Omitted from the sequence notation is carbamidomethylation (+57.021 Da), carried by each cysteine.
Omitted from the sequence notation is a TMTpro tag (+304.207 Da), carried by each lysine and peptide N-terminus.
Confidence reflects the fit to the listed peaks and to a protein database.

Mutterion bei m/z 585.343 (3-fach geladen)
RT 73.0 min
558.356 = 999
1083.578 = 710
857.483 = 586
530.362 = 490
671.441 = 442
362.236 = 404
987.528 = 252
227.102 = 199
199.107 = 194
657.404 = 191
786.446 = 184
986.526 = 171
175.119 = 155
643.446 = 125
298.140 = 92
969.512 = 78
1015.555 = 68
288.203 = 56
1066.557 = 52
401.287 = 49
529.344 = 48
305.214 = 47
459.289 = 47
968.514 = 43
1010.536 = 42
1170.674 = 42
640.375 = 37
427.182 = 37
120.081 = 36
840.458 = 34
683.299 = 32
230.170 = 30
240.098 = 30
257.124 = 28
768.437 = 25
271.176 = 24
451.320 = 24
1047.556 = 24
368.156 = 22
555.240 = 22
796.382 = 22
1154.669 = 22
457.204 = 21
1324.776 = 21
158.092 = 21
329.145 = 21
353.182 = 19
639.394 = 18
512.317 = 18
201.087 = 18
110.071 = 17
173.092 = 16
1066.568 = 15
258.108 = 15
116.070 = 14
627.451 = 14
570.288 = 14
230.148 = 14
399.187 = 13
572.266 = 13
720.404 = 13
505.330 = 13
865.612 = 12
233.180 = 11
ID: GPVLPEAEQQLLR
Confidence: 0.99
Could also be: none
Modified residues: only the fixed ones
Elemental formula: C72[13C]7H133N19[15N]2O23
Bonds covered: 12 of 12
Observed mass: 1753.007 Da
Ions assigned: y1-NH3 158.092, internal-EA-CO 173.092, y1 175.119, internal-PE-CO 199.107, internal-EA 201.087, internal-PE 227.102, internal-EQ-H2O 240.098, internal-QQ 257.124, internal-EQ 258.108, y2-NH3 271.176, y2 288.203, internal-PEA 298.140, whole tag 305.214, internal-AEQ 329.145, b1 362.236, y3 401.287, internal-PEAE 427.182, internal-AEQQ 457.204, b2 459.289, y4-NH3 512.317, y4 529.344, a3 530.362, internal-PEAEQ 555.240, b3 558.356, y5-NH3 640.375, a4 643.446, y5 657.404, b4 671.441, internal-PEAEQQ 683.299, y6-H2O 768.437, y6 786.446, y7-NH3 840.458, y7 857.483, y8-H2O 968.514, y8 986.526, y9-NH3 1066.557, y9 1083.578

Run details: The sample was obtained from Rattus norvegicus. Experimental condition: material: hippocampus; time: young adult (8 weeks old at start); tmt mix: ethanol gavage and water gavage rats; fraction: 21. Protein cleavage by trypsin. Which instrument? Q Exactive HF.